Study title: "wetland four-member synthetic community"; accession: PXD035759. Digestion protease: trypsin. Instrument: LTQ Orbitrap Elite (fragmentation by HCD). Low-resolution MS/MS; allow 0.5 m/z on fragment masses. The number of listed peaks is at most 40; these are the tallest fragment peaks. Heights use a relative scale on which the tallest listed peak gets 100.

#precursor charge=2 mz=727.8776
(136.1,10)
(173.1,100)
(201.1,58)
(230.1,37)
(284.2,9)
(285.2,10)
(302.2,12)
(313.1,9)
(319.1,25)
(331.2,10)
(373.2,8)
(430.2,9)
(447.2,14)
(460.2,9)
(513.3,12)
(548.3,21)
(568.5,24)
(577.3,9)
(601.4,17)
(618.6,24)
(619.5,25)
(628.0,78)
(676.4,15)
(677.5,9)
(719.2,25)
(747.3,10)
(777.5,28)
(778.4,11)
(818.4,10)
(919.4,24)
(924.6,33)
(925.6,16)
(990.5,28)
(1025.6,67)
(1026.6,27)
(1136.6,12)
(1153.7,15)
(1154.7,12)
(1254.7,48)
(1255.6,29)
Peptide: TVTQTFTQTKGDK
Match probability: 0.99
Mods: none
Elemental formula: C62H103N17O23
Mass error: -0.4 ppm
Source protein: Glucanase (Ccel_0732, B8I7V4)
Location: 149-161
Organism: Ruminiclostridium cellulolyticum
Measured neutral mass: 1453.741 Da
Residues the ladder does not order: T1-V2, G11-K13
Annotation: 173.1 (a2), 201.1 (b2), 284.2 (b3-H2O), 285.2 (b3-NH3), 302.2 (b3), 319.1 (y3), 430.2 (b4), 447.2 (y4), 513.3 (b5-H2O), 548.3 (y5), 568.5 (y10-H2O^2), 577.3 (y10^2), 628.0 (y11^2), 676.4 (y6), 719.2 (p-H2O^2), 777.5 (y7), 778.4 (y7 isotope), 924.6 (y8), 925.6 (y8 isotope), 990.5 (b9-H2O), 1025.6 (y9), 1026.6 (y9 isotope), 1136.6 (b10), 1153.7 (y10), 1154.7 (y10 isotope), 1254.7 (y11), 1255.6 (y11 isotope)